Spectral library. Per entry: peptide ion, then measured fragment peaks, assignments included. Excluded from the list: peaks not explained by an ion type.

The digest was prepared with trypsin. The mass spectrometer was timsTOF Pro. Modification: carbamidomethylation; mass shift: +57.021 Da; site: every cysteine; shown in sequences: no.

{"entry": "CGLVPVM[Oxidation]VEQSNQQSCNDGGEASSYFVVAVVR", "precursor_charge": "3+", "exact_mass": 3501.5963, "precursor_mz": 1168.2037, "mz_values": [331.140, 344.164, 373.256, 430.209, 444.294, 527.266, 720.880, 789.493, 872.431, 952.559, 1001.481, 1039.596, 1086.993, 1126.621, 1129.534, 1162.526, 1197.664, 1586.714, 1916.900, 2119.917, 2359.967, 2374.075, 3073.390], "intensity_values": [33, 14, 22, 100, 14, 9, 9, 17, 21, 9, 18, 27, 19, 19, 10, 12, 28, 9, 36, 15, 15, 22, 74], "ion": ["b3", "int(PVM[Oxidation])", "y3", "b4", "y4", "b5", "y14 2+", "y7", "b8", "y8", "b9", "y9", "y20 2+", "y10", "b10", "precursor-NH3 3+", "y11", "b14", "y18", "b19", "b22-NH3", "y22", "y28"]}
Conf.: 0.99

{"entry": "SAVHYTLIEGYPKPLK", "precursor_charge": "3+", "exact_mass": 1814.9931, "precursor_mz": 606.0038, "mz_values": [221.090, 357.248, 373.234, 395.198, 515.261, 530.271, 558.265, 582.395, 641.304, 659.314, 744.397, 745.455, 754.391, 772.397, 802.480, 857.485, 885.482, 913.523, 931.526], "intensity_values": [8, 94, 13, 10, 14, 17, 60, 78, 28, 69, 33, 15, 94, 100, 46, 12, 25, 13, 38], "ion": ["int(GY)", "y3", "y6 2+", "b4", "int(HYTL)", "a5", "b5", "y5", "b6-H2O", "b6", "a7", "y6", "b7-H2O", "b7", "y7", "a8", "b8", "y8-H2O", "y8"]}
Conf.: 0.99

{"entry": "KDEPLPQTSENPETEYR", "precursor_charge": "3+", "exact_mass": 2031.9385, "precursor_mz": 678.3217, "mz_values": [445.702, 454.705, 455.213, 510.709, 537.305, 543.243, 555.313, 565.299, 568.273, 583.310, 697.317, 794.367, 908.416, 909.460, 996.496, 1225.526, 1450.642], "intensity_values": [4, 5, 5, 4, 5, 5, 9, 6, 25, 73, 9, 100, 6, 7, 7, 7, 15], "ion": ["y7-H2O 2+", "y7 2+", "int(DEPL)", "y8-NH3 2+", "int(PLPQT)", "int(PQTSE)", "a5", "b5-H2O", "y4", "b5", "y5", "y6", "y7", "b8", "b9", "y10", "y12"]}
Conf.: 0.99